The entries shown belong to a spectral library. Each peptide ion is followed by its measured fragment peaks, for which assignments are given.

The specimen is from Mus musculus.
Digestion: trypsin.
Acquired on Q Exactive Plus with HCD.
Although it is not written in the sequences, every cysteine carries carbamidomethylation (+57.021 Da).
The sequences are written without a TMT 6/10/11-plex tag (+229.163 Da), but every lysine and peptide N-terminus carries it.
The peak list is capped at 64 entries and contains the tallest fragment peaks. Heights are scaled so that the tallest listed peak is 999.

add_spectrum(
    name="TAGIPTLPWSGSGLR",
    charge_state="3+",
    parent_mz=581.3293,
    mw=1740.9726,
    data={110.071: 48, 112.087: (15, "immonium R-17"), 115.087: 15, 120.081: 37, 125.071: 168, 136.075: 16, 153.102: 14, 158.092: (55, "y1-17"), 159.091: (106, "immonium W"), 171.112: (77, "internal-GI"), 173.149: 15, 175.118: (203, "y1"), 176.159: 14, 181.096: (294, "internal-PT-18"), 199.107: (87, "internal-PT"), 230.169: (131, "tag ion"), 234.656: 18, 242.113: 16, 248.179: 81, 256.143: (286, "internal-PW-28"), 266.185: 51, 284.138: (143, "internal-PW"), 289.113: (13, "internal-SGSG"), 328.196: (13, "y3-17"), 331.216: (94, "b1"), 362.730: 15, 371.170: (38, "internal-PWS"), 374.202: 29, 374.259: (17, "a2"), 384.186: 15, 402.197: 16, 402.253: (111, "b2"), 421.217: (43, "y8-18(2+)"), 430.223: (153, "y8(2+)"), 431.280: (34, "a3"), 432.255: (33, "y4"), 445.294: 14, 458.272: 17, 459.274: (680, "b3"), 461.287: 15, 468.274: 34, 489.276: (133, "y5"), 544.363: (358, "a4"), 559.282: (34, "y6-17"), 571.355: 39, 572.358: (999, "b4"), 576.307: (524, "y6"), 579.650: 51, 657.332: 14, 669.408: (30, "b5"), 726.427: 85, 742.461: (47, "a6"), 752.447: (277, "b6-18"), 762.385: (277, "y7"), 769.457: 15, 770.458: (281, "b6"), 841.424: (44, "y8-18"), 842.414: (49, "y8-17"), 855.545: (36, "a7"), 859.437: (671, "y8"), 865.529: (31, "b7-18"), 883.541: (68, "b7"), 972.514: (17, "y9"), 1073.562: (26, "y10")}
)
Confidence: secure

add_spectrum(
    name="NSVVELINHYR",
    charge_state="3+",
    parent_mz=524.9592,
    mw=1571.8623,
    data={102.055: (253, "immonium E"), 110.071: (255, "immonium H"), 112.087: (32, "immonium R-17"), 120.081: 33, 136.075: (54, "immonium Y"), 157.133: 44, 158.092: (62, "y1-17"), 175.118: (376, "y1"), 199.180: 82, 201.122: (40, "internal-VE-28"), 202.128: 64, 215.139: 66, 215.634: 138, 224.113: (49, "internal-NH-28"), 229.118: (105, "internal-VE"), 230.169: (143, "tag ion"), 235.082: 125, 238.123: (113, "y3(2+)"), 242.657: 76, 248.181: 47, 251.662: 138, 252.108: (219, "internal-NH"), 265.660: 73, 273.134: (48, "internal-HY-28"), 278.118: 124, 286.631: (33, "y4-17(2+)"), 295.145: (88, "y4(2+)"), 301.128: (76, "internal-HY"), 315.193: 34, 321.155: (63, "y2-17"), 338.181: (219, "y2"), 344.212: (184, "b1"), 348.165: 38, 351.686: (59, "y5(2+)"), 365.192: (82, "internal-INH"), 376.274: 48, 398.144: 32, 403.249: (154, "a2"), 408.228: (39, "y6(2+)"), 413.233: (94, "b2-18"), 415.171: (63, "internal-NHY"), 431.244: (999, "b2"), 458.213: (88, "y3-17"), 475.240: (224, "y3"), 500.301: 52, 502.317: (244, "a3"), 512.301: (105, "b3-18"), 529.308: 32, 530.312: (974, "b3"), 555.228: 44, 572.255: (186, "y4-17"), 589.282: (668, "y4"), 601.385: (53, "a4"), 629.380: (630, "b4"), 685.339: (67, "y5-17"), 702.365: (398, "y5"), 730.428: (112, "a5"), 758.422: (845, "b5"), 798.423: (34, "y6-17"), 815.449: (199, "y6"), 871.506: (145, "b6"), 927.472: (59, "y7-17"), 944.491: (217, "y7"), 1043.556: (46, "y8")}
)
Confidence: secure

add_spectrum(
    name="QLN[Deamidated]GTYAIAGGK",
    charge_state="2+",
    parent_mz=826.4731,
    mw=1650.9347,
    data={110.071: 105, 120.081: 33, 136.075: (123, "immonium Y"), 138.055: 67, 158.092: 30, 159.091: 58, 171.076: 27, 173.149: 69, 175.118: 74, 175.156: 51, 176.159: 92, 186.112: 49, 186.152: 49, 188.159: 76, 211.093: 61, 230.170: (999, "tag ion"), 246.155: 45, 247.196: 55, 248.180: 86, 273.211: 29, 304.128: 24, 330.233: (190, "a1"), 344.212: 37, 358.228: (517, "b1"), 376.275: (245, "y1"), 393.177: (24, "internal-GTYA"), 433.297: (83, "y2"), 443.318: (67, "a2"), 471.312: (176, "b2"), 473.327: 99, 489.321: 52, 490.317: (259, "y3"), 514.354: 24, 559.304: 30, 560.278: 37, 561.354: (278, "y4"), 586.338: (565, "b3"), 587.298: 44, 643.360: (35, "b4"), 674.438: (125, "y5"), 700.376: 31, 716.412: (39, "a5"), 726.403: (28, "b5-18"), 744.407: (69, "b5"), 745.475: (98, "y6"), 794.446: 254, 795.368: 29, 804.460: 26, 817.467: (30, "prec-18(2+)"), 817.961: (54, "prec-17(2+)"), 879.475: (29, "a6"), 888.515: 25, 907.467: (74, "b6"), 908.546: (52, "y7"), 978.506: (120, "b7"), 1009.586: (24, "y8"), 1066.606: (269, "y9"), 1091.588: (67, "b8"), 1162.624: (45, "b9"), 1181.629: (74, "y10"), 1294.721: (51, "y11"), 1493.815: 31, 1494.808: 81, 1496.817: 72}
)
Confidence: secure

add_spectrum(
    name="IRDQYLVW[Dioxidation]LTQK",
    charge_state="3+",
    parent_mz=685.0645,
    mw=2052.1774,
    data={109.076: 86, 110.071: 167, 111.044: 73, 120.081: 66, 133.085: 790, 136.075: (249, "immonium Y"), 146.059: 163, 159.091: (80, "immonium W"), 174.054: 362, 175.086: 63, 176.159: 72, 177.112: 182, 183.055: 101, 188.159: 71, 201.102: 76, 202.049: 108, 230.169: (999, "tag ion"), 248.180: 529, 271.701: 110, 284.673: 79, 295.157: 365, 298.670: 93, 307.693: (258, "b3(2+)"), 315.258: (88, "a1"), 343.253: (153, "b1"), 371.722: (106, "b4(2+)"), 376.274: (762, "y1"), 439.257: 317, 453.255: (189, "b5(2+)"), 457.294: 147, 459.274: 69, 487.306: (108, "y2-17"), 495.798: 340, 504.332: (311, "y2"), 509.796: (283, "b6(2+)"), 545.330: 66, 558.346: 71, 559.330: (201, "b7(2+)"), 566.349: 66, 567.844: 132, 568.343: 135, 597.355: (71, "b3-17"), 605.380: (460, "y3"), 614.381: (93, "b3"), 654.365: 99, 654.868: 154, 658.406: 61, 668.364: (291, "b8(2+)"), 668.865: (342, "b8(2+) iso1"), 679.394: (68, "prec-17(3+)"), 703.427: 104, 718.464: (142, "y4"), 724.906: (64, "b9(2+)"), 725.409: (176, "b4-17"), 888.474: (135, "b5-17"), 905.500: (101, "b5"), 919.502: (148, "y5-17"), 936.530: (124, "y5"), 948.527: 117, 990.592: (93, "a6"), 1001.559: (77, "b6-17"), 1018.587: (79, "b6"), 1117.656: (62, "b7"), 1134.679: 75}
)
Confidence: probable